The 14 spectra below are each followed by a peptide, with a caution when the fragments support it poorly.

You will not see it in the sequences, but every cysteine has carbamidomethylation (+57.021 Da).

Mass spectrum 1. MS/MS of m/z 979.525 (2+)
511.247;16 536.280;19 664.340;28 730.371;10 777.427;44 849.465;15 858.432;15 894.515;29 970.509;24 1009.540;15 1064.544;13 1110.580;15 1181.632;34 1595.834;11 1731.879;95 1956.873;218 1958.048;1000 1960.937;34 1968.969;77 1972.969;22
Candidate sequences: {"IIHGN[Deamidated]QIATN[Deamidated]GVVHVIDR": 0.85}
PTMs: deamidation on N5 and deamidation on N10; Share of listed intensity explained: 76%; Order not shown by the fragments: H3-N5, G11-R18
Peak annotations:
ion	m/z
b5	536.28
b6	664.34
b7	777.43
y8	894.52
precursor-H2O++	970.51
y9	1009.54
b10	1064.54
y10	1110.58
y11	1181.63
y16	1731.88
precursor	1958.05

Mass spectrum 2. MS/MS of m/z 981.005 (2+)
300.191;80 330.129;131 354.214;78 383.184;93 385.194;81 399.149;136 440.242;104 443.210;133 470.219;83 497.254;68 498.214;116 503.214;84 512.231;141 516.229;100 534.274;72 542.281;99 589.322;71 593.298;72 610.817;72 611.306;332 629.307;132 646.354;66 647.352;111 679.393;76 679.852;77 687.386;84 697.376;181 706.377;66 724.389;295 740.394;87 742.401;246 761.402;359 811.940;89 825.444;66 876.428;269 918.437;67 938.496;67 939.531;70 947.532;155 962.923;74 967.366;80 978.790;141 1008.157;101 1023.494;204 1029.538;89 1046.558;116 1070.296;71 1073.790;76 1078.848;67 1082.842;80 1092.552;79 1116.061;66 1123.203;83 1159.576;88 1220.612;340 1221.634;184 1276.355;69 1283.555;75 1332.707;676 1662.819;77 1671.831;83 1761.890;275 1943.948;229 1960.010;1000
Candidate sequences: {"ISVN[Deamidated]N[Deamidated]VLPVFDNLMQQK": 0.95}
PTMs: deamidation on N4 and deamidation on N5; Share of listed intensity explained: 33%; Order not shown by the fragments: I1-V3, N4-V6, P8-V9, M14-K17
Peak annotations:
ion	m/z
b3	300.19
int. VN[Deamidated]N[Deamidated]	330.13
b5-H2O	512.23
y4	534.27
b6-H2O	611.31
b6	629.31
y5	647.35
b7-H2O	724.39
b7	742.40
y6	761.40
y7	876.43
y8	1023.49
y11	1332.71

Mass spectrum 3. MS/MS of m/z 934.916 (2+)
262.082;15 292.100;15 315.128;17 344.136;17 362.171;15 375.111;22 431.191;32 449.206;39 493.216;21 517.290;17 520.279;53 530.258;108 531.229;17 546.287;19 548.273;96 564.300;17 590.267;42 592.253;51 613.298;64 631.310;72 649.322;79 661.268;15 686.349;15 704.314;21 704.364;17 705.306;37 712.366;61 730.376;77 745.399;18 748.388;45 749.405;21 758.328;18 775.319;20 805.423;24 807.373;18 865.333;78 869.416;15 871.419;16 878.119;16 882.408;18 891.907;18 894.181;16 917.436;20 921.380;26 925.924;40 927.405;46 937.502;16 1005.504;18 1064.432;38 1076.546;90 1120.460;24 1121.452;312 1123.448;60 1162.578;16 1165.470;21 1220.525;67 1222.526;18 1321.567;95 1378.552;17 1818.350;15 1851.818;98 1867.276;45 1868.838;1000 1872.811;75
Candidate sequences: {"SPYTVTVGQACN[Deamidated]PSACR": 0.85, "SPYTVTVGQ[Deamidated]ACNPSACR": 0.15}
PTMs: deamidation on N12; Share of listed intensity explained: 65%; Order not shown by the fragments: S1-T4, Q9-A10, N12-P13, S14-R17
Peak annotations for the first candidate:
ion	m/z
int. PYT	362.17
b4-H2O	431.19
b4	449.21
y4	493.22
a5	520.28
b5-H2O	530.26
b5	548.27
b6-H2O	631.31
b6	649.32
y6	705.31
b7-H2O	730.38
b7	748.39
y7	865.33
y16-H2O++	882.41
precursor-H2O++	925.92
y9	1064.43
y10	1121.45
y11	1220.53
y12	1321.57
precursor	1868.84

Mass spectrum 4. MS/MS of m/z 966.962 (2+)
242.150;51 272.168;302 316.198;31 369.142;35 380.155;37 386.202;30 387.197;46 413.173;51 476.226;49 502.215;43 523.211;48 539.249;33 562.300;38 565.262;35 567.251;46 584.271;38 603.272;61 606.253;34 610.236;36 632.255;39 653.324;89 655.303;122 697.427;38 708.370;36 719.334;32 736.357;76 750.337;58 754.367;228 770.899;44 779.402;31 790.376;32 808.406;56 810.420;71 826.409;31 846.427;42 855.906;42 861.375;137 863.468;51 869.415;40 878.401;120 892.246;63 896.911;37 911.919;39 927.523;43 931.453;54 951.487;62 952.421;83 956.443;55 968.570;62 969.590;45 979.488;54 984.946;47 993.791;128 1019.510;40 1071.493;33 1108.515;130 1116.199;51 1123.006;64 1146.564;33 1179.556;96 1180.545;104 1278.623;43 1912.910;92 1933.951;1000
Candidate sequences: {"IGT[Dehydrated]DGTQVAMVQFTDDPR": 0.30, "IGTD[Dehydrated]GTQVAMVQFTDDPR": 0.30, "IGTDGT[Dehydrated]QVAMVQFTDDPR": 0.25}
Peak annotations for the first candidate:
ion	m/z
y2	272.17
int. GTQV	386.20
y3	387.20
y5	603.27
b7	655.30
b8-H2O	736.36
y6	750.34
b8	754.37
y7-NH3	861.38
y7	878.40
b10	956.44
y9	1108.52
y10	1179.56
y11	1278.62

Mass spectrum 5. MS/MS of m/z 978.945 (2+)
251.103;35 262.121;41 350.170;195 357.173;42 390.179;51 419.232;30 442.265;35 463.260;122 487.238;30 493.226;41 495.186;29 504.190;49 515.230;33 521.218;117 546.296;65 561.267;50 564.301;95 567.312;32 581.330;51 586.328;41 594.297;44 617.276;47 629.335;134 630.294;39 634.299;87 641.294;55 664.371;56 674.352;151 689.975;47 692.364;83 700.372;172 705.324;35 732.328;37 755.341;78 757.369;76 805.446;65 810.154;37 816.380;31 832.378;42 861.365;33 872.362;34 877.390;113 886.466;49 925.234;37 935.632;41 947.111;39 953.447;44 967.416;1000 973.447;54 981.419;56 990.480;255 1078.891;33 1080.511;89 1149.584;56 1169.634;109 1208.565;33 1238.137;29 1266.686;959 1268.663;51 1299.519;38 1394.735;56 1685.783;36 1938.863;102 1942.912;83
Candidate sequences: {"FNQMLN[Deamidated]QIPNDYQSSR[Deamidated]": 0.70, "FNQMLN[Deamidated]QIPNDYQ[Deamidated]SSR": 0.15, "FNQMLN[Deamidated]QIPN[Deamidated]DYQSSR": 0.10}
Peak annotations for the first candidate:
ion	m/z
b2	262.12
y3	350.17
b3	390.18
int. NQML	487.24
a4	493.23
b4-NH3	504.19
b4	521.22
b5-NH3	617.28
b5	634.30
y5	641.29
b7	877.39
y8	967.42
b8-NH3	973.45
b8	990.48
y9	1080.51
y10	1208.57

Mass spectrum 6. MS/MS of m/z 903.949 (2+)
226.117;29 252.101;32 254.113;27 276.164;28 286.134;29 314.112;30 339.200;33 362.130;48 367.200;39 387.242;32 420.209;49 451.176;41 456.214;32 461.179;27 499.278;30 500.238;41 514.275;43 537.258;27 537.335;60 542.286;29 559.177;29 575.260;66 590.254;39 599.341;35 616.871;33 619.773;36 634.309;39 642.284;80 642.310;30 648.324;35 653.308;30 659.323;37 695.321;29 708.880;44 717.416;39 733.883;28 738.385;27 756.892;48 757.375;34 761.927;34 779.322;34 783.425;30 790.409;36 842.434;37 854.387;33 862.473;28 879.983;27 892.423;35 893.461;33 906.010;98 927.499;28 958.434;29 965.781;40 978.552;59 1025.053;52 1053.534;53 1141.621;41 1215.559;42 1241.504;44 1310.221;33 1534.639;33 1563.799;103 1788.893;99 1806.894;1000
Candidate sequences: unknown

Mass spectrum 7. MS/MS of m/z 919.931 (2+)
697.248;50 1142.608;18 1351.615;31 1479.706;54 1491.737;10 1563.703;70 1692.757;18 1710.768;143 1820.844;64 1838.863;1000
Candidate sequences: {"MLDAEDIVNTARPDEK plus a sodium ion in place of a proton (+21.982 Da), site not determined": 0.40}
Peak annotations:
ion	m/z
b6	697.25
y10	1142.61
b12	1351.62
y13	1479.71
b14	1563.70
b15	1692.76
precursor	1838.86

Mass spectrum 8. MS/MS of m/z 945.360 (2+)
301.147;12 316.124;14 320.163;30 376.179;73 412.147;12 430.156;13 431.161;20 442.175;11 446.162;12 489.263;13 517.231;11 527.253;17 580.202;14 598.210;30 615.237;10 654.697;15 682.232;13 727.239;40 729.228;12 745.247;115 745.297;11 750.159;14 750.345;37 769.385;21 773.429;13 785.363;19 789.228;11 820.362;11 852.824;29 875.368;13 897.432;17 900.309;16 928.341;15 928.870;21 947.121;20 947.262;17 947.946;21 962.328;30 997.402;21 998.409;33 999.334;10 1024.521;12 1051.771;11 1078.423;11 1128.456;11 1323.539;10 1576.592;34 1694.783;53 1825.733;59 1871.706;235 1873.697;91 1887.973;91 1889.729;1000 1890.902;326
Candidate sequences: {"QGEN[Deamidated]GQM[Oxidation]MSCTCLGN[Deamidated]GK": 0.90}
PTMs: deamidation on N4, oxidation on M7 and deamidation on N15; Share of listed intensity explained: 14%; Order not shown by the fragments: Q1-G2, E3-N4, G5-Q6, S9-C10, T11-C12, G14-K17
Peak annotations:
ion	m/z
y4	376.18
b4-H2O	412.15
b4	430.16
y5	489.26
b6-NH3	598.21
b6	615.24
b7-NH3	745.25
y7	750.35
y15++	852.82
b9-H2O	962.33
y9	997.40
y10	1128.46

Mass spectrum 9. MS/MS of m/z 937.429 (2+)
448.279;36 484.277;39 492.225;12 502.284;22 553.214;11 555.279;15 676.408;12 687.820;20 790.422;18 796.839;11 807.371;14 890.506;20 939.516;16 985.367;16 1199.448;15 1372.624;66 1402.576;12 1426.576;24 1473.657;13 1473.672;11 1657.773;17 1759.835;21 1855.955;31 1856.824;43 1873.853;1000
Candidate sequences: no peptide assigned

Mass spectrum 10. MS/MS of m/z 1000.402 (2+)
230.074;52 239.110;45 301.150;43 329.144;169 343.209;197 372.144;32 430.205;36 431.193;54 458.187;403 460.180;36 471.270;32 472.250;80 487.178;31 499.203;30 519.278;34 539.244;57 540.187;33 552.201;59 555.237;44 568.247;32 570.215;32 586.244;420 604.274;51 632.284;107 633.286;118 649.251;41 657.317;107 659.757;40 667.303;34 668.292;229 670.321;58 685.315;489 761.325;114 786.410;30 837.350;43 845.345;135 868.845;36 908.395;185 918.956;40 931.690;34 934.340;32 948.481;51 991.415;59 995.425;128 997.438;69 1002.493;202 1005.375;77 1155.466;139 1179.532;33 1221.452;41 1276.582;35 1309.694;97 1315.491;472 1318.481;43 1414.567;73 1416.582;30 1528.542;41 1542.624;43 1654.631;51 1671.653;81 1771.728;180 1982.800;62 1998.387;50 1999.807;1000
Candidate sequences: {"N[Deamidated]NVEQVCCSFECQ[Deamidated]PAR": 0.75, "NN[Deamidated]VEQVCCSFECQ[Deamidated]PAR": 0.25}
Peak annotations for the first candidate:
ion	m/z
b2	230.07
a3	301.15
b3	329.14
y3	343.21
b4	458.19
y4	472.25
b5	586.24
y5	632.28
y10-H2O++	649.25
a6	657.32
b6-H2O	667.30
b6-NH3	668.29
b6	685.32
y6	761.33
b7	845.35
y7	908.40
y8	995.43
b8	1005.38
y9	1155.47
b10-H2O	1221.45
y10	1315.49
y11	1414.57
b12	1528.54
y12	1542.62
y13-NH3	1654.63
y13	1671.65

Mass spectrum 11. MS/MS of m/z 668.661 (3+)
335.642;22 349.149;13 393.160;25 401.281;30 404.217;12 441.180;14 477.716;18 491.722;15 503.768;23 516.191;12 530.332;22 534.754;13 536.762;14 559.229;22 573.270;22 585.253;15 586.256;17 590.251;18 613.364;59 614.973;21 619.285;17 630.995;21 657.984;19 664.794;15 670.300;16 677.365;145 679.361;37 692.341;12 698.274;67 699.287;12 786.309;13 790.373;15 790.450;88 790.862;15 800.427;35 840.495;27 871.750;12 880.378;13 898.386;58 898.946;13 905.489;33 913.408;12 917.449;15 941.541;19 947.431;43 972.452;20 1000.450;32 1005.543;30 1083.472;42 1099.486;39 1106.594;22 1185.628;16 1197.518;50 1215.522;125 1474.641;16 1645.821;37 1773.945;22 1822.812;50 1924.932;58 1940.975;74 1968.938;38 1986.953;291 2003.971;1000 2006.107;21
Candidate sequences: {"N[Deamidated]N[Deamidated]KDSHSLTTNIM[Oxidation]EILR": 0.95}
PTMs: deamidation on N1, deamidation on N2 and oxidation on M13; Share of listed intensity explained: 56%; Order not shown by the fragments: D4-H6, T10-N11, I15-R17
Peak annotations:
ion	m/z
b7++	393.16
y3	401.28
b8-NH3++	441.18
y4	530.33
y5-CH4SO	613.36
y5	677.37
b6	698.27
y6	790.45
y7-CH4SO	840.50
b8-H2O	880.38
b8	898.39
y8-CH4SO	941.54
y8	1005.54
b10-NH3	1083.47
y9	1106.59
b11-NH3	1197.52
b13	1474.64
y14	1645.82
y15	1773.95
precursor	2003.97

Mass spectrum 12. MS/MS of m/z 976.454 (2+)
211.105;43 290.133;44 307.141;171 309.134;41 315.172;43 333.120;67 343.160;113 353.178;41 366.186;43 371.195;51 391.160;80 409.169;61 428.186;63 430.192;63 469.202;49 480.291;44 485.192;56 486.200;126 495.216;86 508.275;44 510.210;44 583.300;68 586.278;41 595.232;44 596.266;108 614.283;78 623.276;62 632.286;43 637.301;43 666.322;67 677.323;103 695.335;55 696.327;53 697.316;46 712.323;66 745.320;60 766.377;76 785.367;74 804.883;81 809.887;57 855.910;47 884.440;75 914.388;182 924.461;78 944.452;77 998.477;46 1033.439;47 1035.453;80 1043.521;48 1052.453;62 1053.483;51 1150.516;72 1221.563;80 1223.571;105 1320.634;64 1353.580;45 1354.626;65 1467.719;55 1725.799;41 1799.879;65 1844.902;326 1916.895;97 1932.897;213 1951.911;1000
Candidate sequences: unknown

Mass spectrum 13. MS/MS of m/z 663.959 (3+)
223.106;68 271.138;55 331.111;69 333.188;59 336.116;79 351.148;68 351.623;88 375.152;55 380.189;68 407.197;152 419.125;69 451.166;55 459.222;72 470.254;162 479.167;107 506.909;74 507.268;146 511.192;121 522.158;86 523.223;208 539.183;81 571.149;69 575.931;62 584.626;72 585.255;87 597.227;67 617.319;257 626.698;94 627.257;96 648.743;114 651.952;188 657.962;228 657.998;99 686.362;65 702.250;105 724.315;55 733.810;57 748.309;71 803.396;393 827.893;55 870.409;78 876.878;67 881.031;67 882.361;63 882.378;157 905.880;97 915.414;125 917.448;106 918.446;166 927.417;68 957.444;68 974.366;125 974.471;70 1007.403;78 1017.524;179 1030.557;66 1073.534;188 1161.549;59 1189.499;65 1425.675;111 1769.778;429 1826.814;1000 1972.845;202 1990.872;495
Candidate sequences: {"YGDN[Deamidated]NHSQGVNWFHWK": 0.50, "YGDNN[Deamidated]HSQGVNWFHWK": 0.45}
Peak annotations for the first candidate:
ion	m/z
int. GVN	271.14
y2	333.19
b3	336.12
b6++	351.62
y6++	459.22
y3	470.25
b9-NH3++	479.17
int. NWFH	585.26
y4	617.32
precursor-H2O+++	657.96
b6	702.25
y5	803.40
y13++	827.89
y14-NH3++	876.88
y6	917.45
b9	974.37
y8	1073.53
y11	1425.68
y14	1769.78
y15	1826.81

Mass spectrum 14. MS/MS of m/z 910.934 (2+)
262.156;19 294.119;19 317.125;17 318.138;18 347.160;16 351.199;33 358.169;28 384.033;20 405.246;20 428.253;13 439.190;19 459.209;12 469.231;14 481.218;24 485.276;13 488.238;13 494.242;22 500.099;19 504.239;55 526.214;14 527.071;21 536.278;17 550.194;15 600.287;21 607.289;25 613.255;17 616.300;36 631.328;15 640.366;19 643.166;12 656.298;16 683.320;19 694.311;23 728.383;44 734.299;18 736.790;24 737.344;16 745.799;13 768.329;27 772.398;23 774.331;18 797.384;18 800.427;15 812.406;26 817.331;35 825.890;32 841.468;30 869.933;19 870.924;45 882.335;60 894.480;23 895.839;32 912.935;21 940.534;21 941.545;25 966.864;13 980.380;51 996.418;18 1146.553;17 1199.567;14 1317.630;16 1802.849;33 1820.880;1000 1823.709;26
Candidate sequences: no peptide assigned

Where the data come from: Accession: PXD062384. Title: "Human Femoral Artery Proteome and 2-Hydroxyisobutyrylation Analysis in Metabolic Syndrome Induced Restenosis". In terms of species, the sample is from Homo sapiens. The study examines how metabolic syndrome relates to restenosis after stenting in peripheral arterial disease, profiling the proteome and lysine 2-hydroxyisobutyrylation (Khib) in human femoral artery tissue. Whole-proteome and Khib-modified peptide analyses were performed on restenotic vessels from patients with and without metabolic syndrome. Enzymatic digestion was performed using trypsin. Analysis was carried out on timsTOF Pro. Fragments with a clear isotope pattern were recalculated as singly charged ions.